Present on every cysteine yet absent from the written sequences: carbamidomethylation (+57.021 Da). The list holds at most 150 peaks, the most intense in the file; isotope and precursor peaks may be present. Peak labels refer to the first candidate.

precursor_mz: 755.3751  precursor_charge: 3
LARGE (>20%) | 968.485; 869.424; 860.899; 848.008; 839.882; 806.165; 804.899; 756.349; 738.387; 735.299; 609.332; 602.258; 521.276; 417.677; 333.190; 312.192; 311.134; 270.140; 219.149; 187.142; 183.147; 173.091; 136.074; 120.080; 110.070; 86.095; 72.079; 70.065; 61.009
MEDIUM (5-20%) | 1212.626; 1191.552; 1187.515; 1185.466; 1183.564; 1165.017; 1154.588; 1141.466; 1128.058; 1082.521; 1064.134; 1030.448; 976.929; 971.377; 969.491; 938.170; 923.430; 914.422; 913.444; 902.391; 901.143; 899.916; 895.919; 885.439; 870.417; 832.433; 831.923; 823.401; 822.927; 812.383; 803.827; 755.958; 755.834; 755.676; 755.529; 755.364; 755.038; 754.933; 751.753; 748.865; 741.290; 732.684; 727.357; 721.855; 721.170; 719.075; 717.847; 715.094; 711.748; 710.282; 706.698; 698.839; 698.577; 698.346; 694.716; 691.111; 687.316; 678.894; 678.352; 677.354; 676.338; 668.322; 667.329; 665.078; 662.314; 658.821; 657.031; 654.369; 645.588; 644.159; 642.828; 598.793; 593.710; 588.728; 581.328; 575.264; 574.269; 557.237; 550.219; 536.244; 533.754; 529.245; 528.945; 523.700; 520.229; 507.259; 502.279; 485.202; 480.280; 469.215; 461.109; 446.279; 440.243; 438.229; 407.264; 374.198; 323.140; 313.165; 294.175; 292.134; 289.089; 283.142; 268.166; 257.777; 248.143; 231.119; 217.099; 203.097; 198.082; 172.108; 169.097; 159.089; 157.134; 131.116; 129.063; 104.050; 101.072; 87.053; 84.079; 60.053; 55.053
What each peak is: y3 = 333.190 | y4 = 446.279 | y5 = 609.332 | y6 = 738.387 | y7 = 869.424 | y8 = 968.485 | y9 = 1082.521 | y10 = 1183.564 | y12^2 = 676.338 | y15^2 = 831.923 | b2 = 311.134 | b5 = 602.258 | b7 = 812.383 | b8 = 913.444 | y12-H2O^2 = 667.329 | y13-H2O^2 = 717.847 | y15-H2O^2 = 822.927 | y15-NH3^2 = 823.401 | a2 = 283.142 | a5 = 574.269 | int(PIT) = 312.192 | int(PITPA) = 480.280 | int(PITPAT) = 581.328 | Imm-P = 70.065 | Imm-V = 72.079 | Imm-L/I = 86.095 | Imm-M = 104.050 | Imm-F = 120.080 | Imm-Y = 136.074 | y8 13C = 969.491
Match: FYAGYPITPATNVMEYLTGR
Est. probability: 99%
Modifications: none; Chemical formula: C105H154N24O30S; Monoisotopic mass: 2263.0983 Da; Mass error: +2.3 ppm; Share of listed intensity explained: 33%; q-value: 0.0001; Source protein: 2-oxoglutarate synthase subunit KorA (korA, I3R2X3); Protein's organism: Haloferax mediterranei; Order not fixed by the main ion series: F1-Y2, A3-Y5, P6-I7, P9-A10, T18-R20

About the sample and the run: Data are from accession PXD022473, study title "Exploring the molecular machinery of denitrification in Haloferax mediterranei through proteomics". Species of origin: Haloferax mediterranei ATCC 33500. Recorded for this sample: strain: R-4 (ATCC 33500); material: membrane fraction (detergent micelles); genotype: wild type; treatment: anaerobic with 50 mM nitrate (denitrifying); time: 6 days anaerobic incubation; medium: 20% salt water with 0.5% yeast extract; extract: Triton X-100 solubilised membrane proteins; method: reversed-phase peptide LC, positive ESI QTOF, Auto MS/MS. Digestion enzyme: trypsin. Fragmentation = CID.